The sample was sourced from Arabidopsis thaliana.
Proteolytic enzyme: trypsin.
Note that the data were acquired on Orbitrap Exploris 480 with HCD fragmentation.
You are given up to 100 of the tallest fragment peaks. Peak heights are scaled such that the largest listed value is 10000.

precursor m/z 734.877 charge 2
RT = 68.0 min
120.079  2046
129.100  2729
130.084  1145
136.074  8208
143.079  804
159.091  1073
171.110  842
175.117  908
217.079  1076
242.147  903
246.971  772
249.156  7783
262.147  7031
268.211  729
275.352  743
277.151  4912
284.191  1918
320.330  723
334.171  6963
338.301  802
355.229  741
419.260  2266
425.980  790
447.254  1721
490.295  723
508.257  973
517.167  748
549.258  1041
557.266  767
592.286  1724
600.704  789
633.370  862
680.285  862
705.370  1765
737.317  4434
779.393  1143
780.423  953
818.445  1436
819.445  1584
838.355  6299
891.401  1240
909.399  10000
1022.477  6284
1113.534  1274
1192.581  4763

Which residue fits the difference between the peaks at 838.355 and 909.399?
The gap amounts to 71.044; the matching residue is alanine (A) at residue mass 71.037.

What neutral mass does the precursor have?
Taking the proton mass 1.00728 off the m/z and then multiplying by 2 gives 1467.739 Da.

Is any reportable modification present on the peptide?
No modification to report.

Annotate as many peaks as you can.
| m/z | ion |
|---|---|
| 175.117 | y1 +R |
| 262.147 | y2 +S |
| 549.258 | y5 +TAD |
| 737.317 | y7 +GM |
| 838.355 | y8 +T |
| 909.399 | y9 +A |
| 1022.477 | y10 +L |
| 1192.581 | y12 +GL |
| 277.151 | b2 +YL |
| 334.171 | b3 +G |
| 447.254 | b4 +L |
| 249.156 | a2 |
| 419.260 | a4 |
| 171.110 | int LG |
| 284.191 | int LGL |
| 355.229 | int GLLA |
| 136.074 | Imm-Y |

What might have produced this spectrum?
YLGLLATGMTADSR
Reliability: secure, 99%

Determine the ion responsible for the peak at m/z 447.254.
m/z 447.254 = b4; the first 4 residues (YLGL), charge 1+.

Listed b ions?
b2, b3 and b4.